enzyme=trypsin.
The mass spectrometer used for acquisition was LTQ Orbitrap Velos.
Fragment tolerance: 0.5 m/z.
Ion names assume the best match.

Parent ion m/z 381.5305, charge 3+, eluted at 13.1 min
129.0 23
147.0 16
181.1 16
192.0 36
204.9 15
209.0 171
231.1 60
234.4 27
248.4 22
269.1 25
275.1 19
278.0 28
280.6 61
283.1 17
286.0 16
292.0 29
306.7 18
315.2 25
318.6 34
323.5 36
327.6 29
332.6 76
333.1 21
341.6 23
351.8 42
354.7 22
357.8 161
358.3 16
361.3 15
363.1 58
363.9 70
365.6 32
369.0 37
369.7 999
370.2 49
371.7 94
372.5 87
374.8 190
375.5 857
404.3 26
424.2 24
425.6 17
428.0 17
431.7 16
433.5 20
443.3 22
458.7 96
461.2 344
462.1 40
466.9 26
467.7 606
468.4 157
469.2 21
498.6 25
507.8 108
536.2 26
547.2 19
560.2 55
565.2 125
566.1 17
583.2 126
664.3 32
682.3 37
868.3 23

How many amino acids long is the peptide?
Residues: 10.

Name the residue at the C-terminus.
Lysine (K).

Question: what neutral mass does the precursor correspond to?
1141.570 Da, obtained as 3 × (m/z − 1.00728).

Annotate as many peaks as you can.
y3 +WKK = 461.2, y3++ = 231.1, y4 +V = 560.2, y4++ = 280.6, y7++ +CPS = 424.2, y8++ +S = 467.7, y9++ +H = 536.2, y9+++ = 357.8, b2 +AH = 209.0, b6 = 583.2, b6++ = 292.0, b7 +V = 682.3, b7++ = 341.6, b8 +W = 868.3, y8-H2O++ = 458.7, b6-H2O = 565.2, b7-H2O = 664.3, precursor-H2O+++ = 375.5, y3 M+1 = 462.1, b6-H2O M+1 = 566.1

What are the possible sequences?
AHSCPSVWKK [high]